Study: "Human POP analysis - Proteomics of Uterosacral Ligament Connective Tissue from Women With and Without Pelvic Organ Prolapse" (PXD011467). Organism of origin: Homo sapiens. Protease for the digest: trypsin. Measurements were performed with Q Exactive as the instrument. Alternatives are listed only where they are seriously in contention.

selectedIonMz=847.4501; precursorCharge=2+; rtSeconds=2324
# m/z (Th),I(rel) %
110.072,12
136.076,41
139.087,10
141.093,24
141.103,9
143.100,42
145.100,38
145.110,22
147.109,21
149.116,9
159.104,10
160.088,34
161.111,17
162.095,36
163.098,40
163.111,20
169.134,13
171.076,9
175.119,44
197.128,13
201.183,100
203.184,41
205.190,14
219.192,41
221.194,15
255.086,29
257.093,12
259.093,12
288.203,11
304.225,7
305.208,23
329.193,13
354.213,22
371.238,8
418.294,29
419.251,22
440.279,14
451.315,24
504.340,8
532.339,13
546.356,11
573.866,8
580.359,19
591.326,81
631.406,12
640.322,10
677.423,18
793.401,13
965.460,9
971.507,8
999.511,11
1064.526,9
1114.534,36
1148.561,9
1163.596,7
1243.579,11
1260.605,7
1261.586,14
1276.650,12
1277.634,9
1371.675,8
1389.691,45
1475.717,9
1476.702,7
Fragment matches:
175.12  y1 +R
371.24  y3 +PV
591.33  y5 +GY
1148.56  y11
1276.65  y12 +Q
418.29  b1 +(+304.21)-L
546.36  b2 +Q
354.21  y3-NH3
136.08  Imm-Y
Best hit: (+304.21)-LQNTGVADGYPVR
Certainty: high, 90%
Mods: an iTRAQ 8-plex tag on the N-terminus | Elemental formula: C67[13C]7H120N21[15N]O23 | Precursor mass error: -14.5 ppm | Explained intensity: 20% | From protein: Palladin (PALLD, Q8WX93) | Position in protein: 1240-1252 | Observed mass: 1692.886 Da
Probable second peptide in the scan: (+304.21)-NLVVGDETTSSLR/2 at m/z 847.96, with y2 288.20, b2 532.34, b3 631.41, y7 793.40, y9 965.46, y10 1064.53, y11 1163.60